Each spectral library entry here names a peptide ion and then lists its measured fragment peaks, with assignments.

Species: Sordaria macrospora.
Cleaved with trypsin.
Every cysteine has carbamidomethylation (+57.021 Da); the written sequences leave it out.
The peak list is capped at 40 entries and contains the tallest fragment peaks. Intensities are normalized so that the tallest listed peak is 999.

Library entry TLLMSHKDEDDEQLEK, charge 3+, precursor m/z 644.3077
147.113 100 y1
169.133 75
175.119 125
187.144 999 a2
215.138 338 b2
225.098 66 SH internal
231.097 67
235.074 210
235.106 58
240.133 72
258.144 70 y2-18
259.093 57
303.179 138
306.110 135
342.129 78
389.241 62 y3
431.272 147
453.160 85
524.274 62
559.371 138
626.312 55
646.340 69 y5
671.347 131
688.412 134
693.307 150 y11^2+
736.832 191 y12^2+
761.365 74 y6
802.348 198 y13^2+
817.450 142
858.891 470 y14^2+
867.470 278
868.468 644
982.514 294
985.451 63
1053.535 92
1120.461 235 y9
1151.539 80
1248.567 135 y10
1269.610 496
1328.521 60
Reliability: 99%